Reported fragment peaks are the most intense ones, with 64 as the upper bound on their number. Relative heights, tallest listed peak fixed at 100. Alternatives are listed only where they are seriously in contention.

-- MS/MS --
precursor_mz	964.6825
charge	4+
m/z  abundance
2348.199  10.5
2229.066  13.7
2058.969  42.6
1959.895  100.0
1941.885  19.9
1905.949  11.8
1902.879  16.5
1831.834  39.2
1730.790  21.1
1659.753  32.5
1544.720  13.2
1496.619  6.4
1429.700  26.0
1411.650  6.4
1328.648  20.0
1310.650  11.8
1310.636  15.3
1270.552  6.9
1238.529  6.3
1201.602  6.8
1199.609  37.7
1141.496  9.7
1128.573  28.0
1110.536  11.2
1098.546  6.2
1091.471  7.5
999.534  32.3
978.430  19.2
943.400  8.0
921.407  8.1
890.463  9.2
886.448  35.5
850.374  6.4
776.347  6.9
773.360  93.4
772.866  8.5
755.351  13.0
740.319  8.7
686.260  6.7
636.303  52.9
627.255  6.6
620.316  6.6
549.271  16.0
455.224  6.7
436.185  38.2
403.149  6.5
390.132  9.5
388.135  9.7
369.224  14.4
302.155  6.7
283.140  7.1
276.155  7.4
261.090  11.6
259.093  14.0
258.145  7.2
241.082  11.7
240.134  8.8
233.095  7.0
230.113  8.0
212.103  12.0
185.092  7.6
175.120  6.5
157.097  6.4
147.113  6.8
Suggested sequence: EKNTSSETTMEEEMGLVGATADDTEAELIHSIC[Carbamidomethyl]EK 0.99
Calculated mass: 3854.7020 Da
Bonds covered: 25 of 34
Protein match: Condensin complex subunit 1 (Ncapd2, A0A9J7GFE8)
Position in protein: 958-992
Measured neutral mass: 3854.701 Da
Order not fixed by the main ion series: E1-K2, N3-E7, M10-E11, G15-L16
Fragment assignments: 147.113 y_1 +K; 276.155 y_2 +E; 436.185 y_3 +C[Carbamidomethyl]; 549.271 y_4 +I; 636.303 y_5 +S; 773.360 y_6 +H; 886.448 y_7 +I; 999.534 y_8 +L; 1128.573 y_9 +E; 1199.609 y_10 +A; 1328.648 y_11 +E; 1429.700 y_12 +T; 1544.720 y_13 +D; 772.866 y_13 2+; 1659.753 y_14 +D; 1730.790 y_15 +A; 1831.834 y_16 +T; 1902.879 y_17 +A; 1959.895 y_18 +G; 2058.969 y_19 +V; 2229.066 y_21 +GL; 258.145 b_2 +EK; 776.347 b_7; 978.430 b_9 +TT; 1238.529 b_11 +ME; 1496.619 b_13 +EE; 755.351 y_6-H2O; 1310.636 y_11-H2O; 1941.885 y_18-H2O; 240.134 b_2-H2O; 455.224 b_4-H2O; 1091.471 b_10-H2O; 157.097 internal-VG; 212.103 internal-GAT-H2O; 230.113 internal-GAT; 233.095 internal-TM; 241.082 internal-EE-H2O; 259.093 internal-EE; 261.090 internal-ME; 302.155 internal-MGL; 388.135 internal-EEE; 390.132 internal-MEE; 403.149 internal-TADD

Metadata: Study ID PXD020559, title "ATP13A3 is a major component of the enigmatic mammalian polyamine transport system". Sample organism: Cricetulus griseus. The study asks why mutant Chinese hamster ovary cells (CHO-MG) take up less polyamine and resist the polyamine synthesis inhibitor MGBG. Label-free membrane proteomics compared four biological replicates each of wild-type CHO and CHO-MG cells, alongside genome sequencing and knockdown or complementation of ATP13A3. Sample details: strain: CHO cells; material: cells; extract: membrane fraction. Cleavage enzyme: trypsin. Acquired on Q Exactive HF. Multiply charged fragments may be listed at their singly charged m/z, since the data were charge-deconvoluted.